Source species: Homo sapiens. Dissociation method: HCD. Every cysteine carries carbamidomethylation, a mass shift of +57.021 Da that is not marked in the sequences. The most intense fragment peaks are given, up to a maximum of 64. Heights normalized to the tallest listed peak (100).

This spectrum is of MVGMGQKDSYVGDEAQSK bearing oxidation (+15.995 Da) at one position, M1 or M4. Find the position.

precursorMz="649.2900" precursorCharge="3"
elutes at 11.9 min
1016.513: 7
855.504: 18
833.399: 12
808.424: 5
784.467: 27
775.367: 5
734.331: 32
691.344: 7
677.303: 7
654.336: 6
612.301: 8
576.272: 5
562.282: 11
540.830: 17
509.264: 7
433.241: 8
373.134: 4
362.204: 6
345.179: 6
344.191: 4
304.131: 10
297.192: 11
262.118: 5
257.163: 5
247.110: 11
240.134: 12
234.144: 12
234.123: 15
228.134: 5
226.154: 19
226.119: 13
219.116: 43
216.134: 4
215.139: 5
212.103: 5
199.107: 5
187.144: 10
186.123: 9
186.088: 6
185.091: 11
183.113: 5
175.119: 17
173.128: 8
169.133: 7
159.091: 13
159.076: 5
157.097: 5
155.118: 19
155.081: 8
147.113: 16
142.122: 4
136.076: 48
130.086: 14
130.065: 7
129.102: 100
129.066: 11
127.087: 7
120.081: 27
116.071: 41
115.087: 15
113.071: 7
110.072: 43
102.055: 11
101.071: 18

The modification sits at M1, so the peptide is M(+15.99)VGMGQKDSYVGDEAQSK. Supporting ion data: b2 at 247.110 and b3 at 304.131. Fit: M1, not M4.

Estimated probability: 95%
Peaks accounted for: 147.113 is y1 | 234.144 is y2 | 362.204 is y3 | 433.241 is y4 | 562.282 is y5 | 677.303 is y6 | 734.331 is y7 | 833.399 is y8 | 247.110 is b2 | 304.131 is b3 | 129.102 is y1-H2O | 130.086 is y1-NH3 | 216.134 is y2-H2O | 344.191 is y3-H2O | 345.179 is y3-NH3 | 183.113 is b2-CH4SO | 240.134 is b3-CH4SO | 219.116 is a2 | 373.134 is internal GDEA | 101.071 is imm. Q | 102.055 is imm. E | 136.076 is imm. Y